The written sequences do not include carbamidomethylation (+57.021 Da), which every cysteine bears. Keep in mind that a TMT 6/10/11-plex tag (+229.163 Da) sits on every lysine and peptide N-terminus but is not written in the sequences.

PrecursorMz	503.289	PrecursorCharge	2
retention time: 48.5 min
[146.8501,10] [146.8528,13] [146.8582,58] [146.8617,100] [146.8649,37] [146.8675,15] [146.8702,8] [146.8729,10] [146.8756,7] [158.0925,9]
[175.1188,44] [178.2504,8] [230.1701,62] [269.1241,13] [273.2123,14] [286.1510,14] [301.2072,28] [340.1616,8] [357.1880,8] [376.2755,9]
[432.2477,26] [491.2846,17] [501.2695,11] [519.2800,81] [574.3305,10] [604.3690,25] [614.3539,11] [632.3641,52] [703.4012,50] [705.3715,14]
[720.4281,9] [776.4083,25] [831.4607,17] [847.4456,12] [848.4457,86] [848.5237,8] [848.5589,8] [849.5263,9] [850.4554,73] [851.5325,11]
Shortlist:
1. AMSIAQR (very high, 99%)
PTMs: only the fixed ones; Formula: C39[13C]4H77N12[15N]O12S; Matched intensity: 48%; Backbone bonds with an ion: 6 of 6; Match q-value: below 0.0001; Protein: Condensin complex subunit 3 (NCAPG, Q9BPX3); Organism: Homo sapiens; Neutral mass: 1004.563 Da; Order not fixed by the main ion series: none
Assignments:
y(1)-NH3 158.0925
y(1) 175.1188
tag ion 230.1701
a(1) 273.2123
y(2)-NH3 286.1510
b(1) 301.2072
y(3)-NH3 357.1880
b(2) 432.2477
a(3) 491.2846
b(3)-H2O 501.2695
b(3) 519.2800
y(5) 574.3305
a(4) 604.3690
b(4)-H2O 614.3539
b(4) 632.3641
b(5) 703.4012
y(6) 705.3715
b(6) 831.4607

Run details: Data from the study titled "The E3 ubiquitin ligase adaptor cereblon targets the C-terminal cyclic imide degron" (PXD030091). Organisms in this study: Homo sapiens and Bos taurus. The sample: strain: HEK293T; material: cells. Proteolysis was carried out with trypsin. How were the spectra acquired? On Orbitrap Fusion Lumos, using HCD.